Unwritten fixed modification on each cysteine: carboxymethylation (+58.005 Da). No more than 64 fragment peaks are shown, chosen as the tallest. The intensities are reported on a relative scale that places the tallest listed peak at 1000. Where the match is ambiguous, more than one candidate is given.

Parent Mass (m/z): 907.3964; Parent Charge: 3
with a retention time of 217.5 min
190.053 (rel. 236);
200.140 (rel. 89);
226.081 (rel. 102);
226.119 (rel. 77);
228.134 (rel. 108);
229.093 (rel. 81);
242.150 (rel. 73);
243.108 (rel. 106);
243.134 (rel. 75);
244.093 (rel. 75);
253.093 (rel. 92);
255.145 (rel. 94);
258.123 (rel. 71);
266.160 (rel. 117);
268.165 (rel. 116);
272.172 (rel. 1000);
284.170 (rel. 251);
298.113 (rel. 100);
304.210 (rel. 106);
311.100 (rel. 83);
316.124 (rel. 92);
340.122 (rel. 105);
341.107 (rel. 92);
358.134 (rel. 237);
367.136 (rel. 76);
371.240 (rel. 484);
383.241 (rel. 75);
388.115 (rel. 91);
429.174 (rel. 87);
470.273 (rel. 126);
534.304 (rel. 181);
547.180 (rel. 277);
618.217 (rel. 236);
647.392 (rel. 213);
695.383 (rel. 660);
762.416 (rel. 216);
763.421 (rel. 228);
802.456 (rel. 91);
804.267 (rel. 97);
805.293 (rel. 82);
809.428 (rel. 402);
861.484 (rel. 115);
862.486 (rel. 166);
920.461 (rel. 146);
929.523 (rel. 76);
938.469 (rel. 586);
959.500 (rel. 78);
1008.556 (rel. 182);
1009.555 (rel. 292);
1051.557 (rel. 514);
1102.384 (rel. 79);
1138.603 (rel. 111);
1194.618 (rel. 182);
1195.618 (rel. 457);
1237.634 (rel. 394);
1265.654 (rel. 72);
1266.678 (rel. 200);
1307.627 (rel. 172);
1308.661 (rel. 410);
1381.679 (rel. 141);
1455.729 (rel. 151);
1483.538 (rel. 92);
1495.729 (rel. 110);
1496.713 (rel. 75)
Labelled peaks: 229.093 (b4), 266.160 (y2-H2O), 284.170 (y2), 298.113 (b5-H2O), 316.124 (b5), 383.241 (y3), 470.273 (y4), 695.383 (y6), 809.428 (y7), 920.461 (y8-H2O), 938.469 (y8), 1051.557 (y9), 1102.384 (b11), 1237.634 (y10), 1308.661 (y11), 1455.729 (y12), 1483.538 (b14)
Best match: GGGGSSYM[Oxidation]EEMYFAWLENPQSVHK (55%) / GGGGSSYMEEM[Oxidation]YFAWLENPQSVHK (40%)
Too few site-determining ions to place the modification firmly.
Protein match: 2-oxoglutarate dehydrogenase-like, mitochondrial (OGDHL, U3FC39); Residues: 45-68; Precursor neutral mass: 2719.167 Da

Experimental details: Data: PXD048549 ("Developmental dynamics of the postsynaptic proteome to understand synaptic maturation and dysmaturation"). Species in the dataset: Callithrix jacchus and Mus musculus. Sample conditions: health: normal; time: adult; extract: postsynaptic density fraction. Digestion: trypsin. How were the spectra acquired? On Q Exactive HF-X, using HCD.